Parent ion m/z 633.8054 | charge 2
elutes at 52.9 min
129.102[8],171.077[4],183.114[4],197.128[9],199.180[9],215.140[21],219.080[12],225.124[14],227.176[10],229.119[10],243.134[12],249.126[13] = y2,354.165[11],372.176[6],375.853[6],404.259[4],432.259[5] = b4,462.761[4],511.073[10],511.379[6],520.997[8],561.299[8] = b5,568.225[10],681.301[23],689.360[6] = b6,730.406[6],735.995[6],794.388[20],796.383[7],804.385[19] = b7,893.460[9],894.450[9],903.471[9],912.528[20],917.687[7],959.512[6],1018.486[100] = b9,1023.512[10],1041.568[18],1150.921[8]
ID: KFGVEQDVDMV (0.99)
PTMs: none; Chemical formula: C55H87N13O19S; Calculated mass: 1265.5962 Da; Precursor error: +0.0 ppm; Cleavages seen: 5 of 10; From protein: Pyruvate kinase PKM (PKM, P14618); Protein positions: 230-240; Precursor neutral mass: 1265.596 Da

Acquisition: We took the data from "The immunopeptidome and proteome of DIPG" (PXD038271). Taxon: Homo sapiens. Recorded for this sample: strain: SU-DIPG43; material: cultured cells; health: diffuse intrinsic pontine glioma; medium: tumor stem medium; extract: HLA-A2 peptide pull-down (BB7.2); method: Q Exactive Plus, nanoLC-MS/MS DDA. The peptides under study were measured in the absence of a protease digestion step.